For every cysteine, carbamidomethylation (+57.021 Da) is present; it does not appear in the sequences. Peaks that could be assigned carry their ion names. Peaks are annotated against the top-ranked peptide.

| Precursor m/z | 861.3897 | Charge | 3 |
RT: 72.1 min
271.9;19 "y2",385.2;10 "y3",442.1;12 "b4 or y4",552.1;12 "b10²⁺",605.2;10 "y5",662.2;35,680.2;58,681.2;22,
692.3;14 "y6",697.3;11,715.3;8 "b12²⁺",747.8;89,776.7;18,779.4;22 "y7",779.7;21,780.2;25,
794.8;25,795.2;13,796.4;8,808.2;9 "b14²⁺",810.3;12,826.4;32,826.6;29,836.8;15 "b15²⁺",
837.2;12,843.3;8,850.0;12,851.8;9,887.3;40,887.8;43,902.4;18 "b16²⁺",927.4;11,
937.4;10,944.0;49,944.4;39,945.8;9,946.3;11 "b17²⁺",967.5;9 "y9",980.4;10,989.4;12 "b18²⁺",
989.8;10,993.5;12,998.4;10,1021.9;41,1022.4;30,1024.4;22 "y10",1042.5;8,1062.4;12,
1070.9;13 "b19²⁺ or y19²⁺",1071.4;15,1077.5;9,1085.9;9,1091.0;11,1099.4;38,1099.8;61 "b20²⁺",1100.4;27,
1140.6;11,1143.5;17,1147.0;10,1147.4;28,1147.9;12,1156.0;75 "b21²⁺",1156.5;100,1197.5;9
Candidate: RVGEDEFGNVYYEGGMSSYGLPR - 0.99
PTMs: none
Formula: C113H164N30O38S
Precursor mass error: -2.7 ppm
Backbone bonds with an ion: 10 of 22
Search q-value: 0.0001
Protein: NADH dehydrogenase (BA011_06005, A0A1B1C6H6)
Residues: 29-51
Order not shown by the fragments: R1-V10, Y19-G20, P22-R23

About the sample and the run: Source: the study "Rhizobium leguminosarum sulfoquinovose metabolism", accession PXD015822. Organism(s): Rhizobium cf. leguminosarum. Digestion protease: trypsin. MS2 spectra: CID, acquired on LTQ Orbitrap Elite. Low-resolution MS/MS; allow 0.5 m/z on fragment masses.